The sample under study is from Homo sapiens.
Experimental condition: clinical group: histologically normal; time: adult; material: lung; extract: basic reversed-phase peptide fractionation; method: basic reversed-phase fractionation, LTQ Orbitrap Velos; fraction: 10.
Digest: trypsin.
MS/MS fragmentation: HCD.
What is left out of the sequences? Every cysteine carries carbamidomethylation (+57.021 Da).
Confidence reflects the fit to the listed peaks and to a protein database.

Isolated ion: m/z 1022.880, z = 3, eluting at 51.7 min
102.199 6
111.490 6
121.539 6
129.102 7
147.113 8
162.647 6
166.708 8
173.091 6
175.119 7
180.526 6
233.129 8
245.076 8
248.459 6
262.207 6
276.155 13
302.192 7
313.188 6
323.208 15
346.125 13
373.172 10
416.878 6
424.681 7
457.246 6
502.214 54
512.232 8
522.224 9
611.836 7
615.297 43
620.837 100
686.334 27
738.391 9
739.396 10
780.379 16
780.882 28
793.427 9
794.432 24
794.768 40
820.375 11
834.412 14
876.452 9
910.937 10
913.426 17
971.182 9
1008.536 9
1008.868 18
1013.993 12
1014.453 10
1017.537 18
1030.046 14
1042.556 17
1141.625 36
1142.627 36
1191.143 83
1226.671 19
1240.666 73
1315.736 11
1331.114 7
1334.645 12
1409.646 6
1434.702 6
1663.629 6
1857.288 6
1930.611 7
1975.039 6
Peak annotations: 147.113 [y1+], 276.155 [y2+], 1240.666 [y11+], 620.837 [y11++], 876.452 [y16++], 1030.046 [y19++], 1142.627 [y21++], 1191.143 [y22++], 1226.671 [y23++], 373.172 [b3+], 502.214 [b4+], 615.297 [b5+], 686.334 [b6+], 1008.536 [b9+], 1315.736 [b12+], 611.836 [y11-H2O++], 129.102 [a1+], 245.076 [internal DE], 323.208 [internal PPK], 346.125 [internal TDE], 512.232 [internal PEGEV]
Match: (carb)-LTDELAPPKPPLPEGEVPPPRPPPPEEK
Reliability: 90%
Could also be: none close
Modified residues: carbamylation on the N-terminus | Formula: C140H220N34O43 | Cleavages seen: 10 of 27 | Protein match: Vinculin (VCL, P18206) | Residues: 854-881 | Organism: Homo sapiens | Neutral mass: 3065.618 Da